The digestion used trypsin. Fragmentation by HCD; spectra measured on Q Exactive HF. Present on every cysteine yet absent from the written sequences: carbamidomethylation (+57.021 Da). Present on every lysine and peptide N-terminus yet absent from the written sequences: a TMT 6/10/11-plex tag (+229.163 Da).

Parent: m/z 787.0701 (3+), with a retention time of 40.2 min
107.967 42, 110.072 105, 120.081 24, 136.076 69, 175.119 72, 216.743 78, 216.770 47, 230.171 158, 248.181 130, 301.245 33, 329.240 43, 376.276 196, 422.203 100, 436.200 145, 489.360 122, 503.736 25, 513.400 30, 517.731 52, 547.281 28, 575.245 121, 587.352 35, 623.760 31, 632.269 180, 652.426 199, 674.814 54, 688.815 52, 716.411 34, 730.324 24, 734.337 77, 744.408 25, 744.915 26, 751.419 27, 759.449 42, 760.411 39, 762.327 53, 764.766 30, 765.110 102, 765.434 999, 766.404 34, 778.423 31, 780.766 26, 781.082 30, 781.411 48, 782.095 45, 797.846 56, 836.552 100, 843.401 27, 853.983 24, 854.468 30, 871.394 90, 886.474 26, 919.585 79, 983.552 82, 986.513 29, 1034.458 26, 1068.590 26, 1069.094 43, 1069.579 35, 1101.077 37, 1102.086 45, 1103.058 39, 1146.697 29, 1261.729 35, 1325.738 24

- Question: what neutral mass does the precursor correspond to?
  First m/z − 1.00728, then × 3: 2358.188 Da.

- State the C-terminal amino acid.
  Lysine (K)

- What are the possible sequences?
  #1 TECNHYN[Deamidated]NIM[Oxidation]ALYLK: 90%
#2 TECNHYNN[Deamidated]IM[Oxidation]ALYLK: 10%
The site of the modification is ambiguous.

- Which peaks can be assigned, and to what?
  110.072 is imm H | 136.076 is imm Y | 230.171 is intact tag | 376.276 is y1 | 436.200 is b5(2+) | 489.360 is y2 | 517.731 is b6(2+) | 575.245 is b7(2+) | 623.760 is b8-NH3(2+) | 632.269 is b8(2+) | 652.426 is y3 | 688.815 is b9(2+) | 734.337 is b4 | 762.327 is b10(2+) | 797.846 is b11(2+) | 836.552 is y5 | 843.401 is a5 | 871.394 is b5 | 919.585 is y6-CH4SO | 1034.458 is b6 | 1261.729 is y9-CH4SO | 1325.738 is y9

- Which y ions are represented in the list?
  y1, y2, y3, y5 and y9.

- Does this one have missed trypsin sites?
  Zero.

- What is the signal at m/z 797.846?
  You are looking at b11(2+) at m/z 797.846, which corresponds to the first 11 residues (TECNHYNNIMA), charge 2+.

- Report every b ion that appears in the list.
  b4, b5, b6, b7, b8, b9, b10 and b11.